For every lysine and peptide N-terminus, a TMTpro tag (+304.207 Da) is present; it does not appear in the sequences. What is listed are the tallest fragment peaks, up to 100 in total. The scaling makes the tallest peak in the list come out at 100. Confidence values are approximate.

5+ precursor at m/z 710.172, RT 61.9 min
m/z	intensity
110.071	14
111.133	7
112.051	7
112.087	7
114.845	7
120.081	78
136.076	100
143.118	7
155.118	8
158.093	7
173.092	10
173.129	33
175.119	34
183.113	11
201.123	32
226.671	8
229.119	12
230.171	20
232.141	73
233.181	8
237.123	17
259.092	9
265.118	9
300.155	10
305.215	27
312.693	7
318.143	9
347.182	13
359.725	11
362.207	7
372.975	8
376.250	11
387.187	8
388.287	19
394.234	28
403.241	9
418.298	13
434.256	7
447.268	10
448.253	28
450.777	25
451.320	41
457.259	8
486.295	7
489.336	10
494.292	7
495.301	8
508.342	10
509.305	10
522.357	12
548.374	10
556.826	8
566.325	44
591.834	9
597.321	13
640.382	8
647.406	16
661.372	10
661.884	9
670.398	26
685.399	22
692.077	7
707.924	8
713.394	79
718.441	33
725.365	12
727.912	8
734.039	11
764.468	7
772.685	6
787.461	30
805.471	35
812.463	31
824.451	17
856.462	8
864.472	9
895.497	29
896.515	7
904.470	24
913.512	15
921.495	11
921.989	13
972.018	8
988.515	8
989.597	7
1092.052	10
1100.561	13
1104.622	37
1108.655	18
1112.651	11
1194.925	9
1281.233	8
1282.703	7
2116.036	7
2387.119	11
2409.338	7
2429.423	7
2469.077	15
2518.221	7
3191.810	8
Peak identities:
ion	m/z
imm. Y	136.076
b4	713.394
imm. F	120.081
y2	232.141
b3	566.325
y1	175.119
b5	812.463
b6-18	895.497
cleaved tag	305.215
y9^2	670.398
a4	685.399
int. KVD	647.406
b6	913.512
imm. H	110.071
y14^2	921.989
y17^2	1100.561
y17^3	734.039
y7	1112.651
b2	509.305
y17-17^2	1092.052
y9^3	447.268
y9-17^2	661.884
y13^2	864.472
y10^2	727.912
y7^2	556.826
y1-17	158.093
imm. R-17	112.087
Proposed sequence: GFGFVTYATVEEVDAAMN[Deamidated]ARPHKVDGR 98%
Monoisotopic mass: 3545.8222 Da
Share of listed intensity explained: 43%
Bonds covered: 13 of 26
Order taken from the database: G1-F2, Y7-V10, E11-V13, A15-M17, A19-R20, P21-D25

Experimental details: Taxonomy: Homo sapiens. Experimental condition: strain: LNCaP; material: nuclear lysate. The peptides result from digestion with trypsin. These are HCD spectra acquired on Orbitrap Exploris 480.